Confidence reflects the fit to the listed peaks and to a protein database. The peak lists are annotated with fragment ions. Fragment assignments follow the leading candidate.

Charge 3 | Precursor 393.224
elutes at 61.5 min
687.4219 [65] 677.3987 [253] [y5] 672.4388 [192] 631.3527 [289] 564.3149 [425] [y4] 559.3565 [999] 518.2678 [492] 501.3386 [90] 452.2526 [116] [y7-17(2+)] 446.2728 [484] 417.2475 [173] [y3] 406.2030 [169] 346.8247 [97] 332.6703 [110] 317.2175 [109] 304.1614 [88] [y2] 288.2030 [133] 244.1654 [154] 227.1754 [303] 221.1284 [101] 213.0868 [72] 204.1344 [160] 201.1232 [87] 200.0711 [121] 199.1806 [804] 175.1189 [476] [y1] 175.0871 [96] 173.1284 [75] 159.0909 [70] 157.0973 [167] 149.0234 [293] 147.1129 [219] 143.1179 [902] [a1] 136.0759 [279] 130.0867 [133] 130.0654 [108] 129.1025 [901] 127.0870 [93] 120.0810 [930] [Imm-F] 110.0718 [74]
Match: (cam)-LSDKIFLER
Estimated confidence: very low, 30%
Other candidates: LSD(cam)KIFLER (very low, 30%); LSDK(cam)IFLER (very low, 10%); something else (very low, 30%)
Neutral mass: 1176.650 Da

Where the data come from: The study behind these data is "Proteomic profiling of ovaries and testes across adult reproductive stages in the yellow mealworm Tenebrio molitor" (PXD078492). The sample was prepared from Tenebrio molitor. The sample: material: ovary; time: 1 days post-eclosion. The peptides result from digestion with trypsin. Recorded with HCD fragmentation (instrument: Q Exactive HF).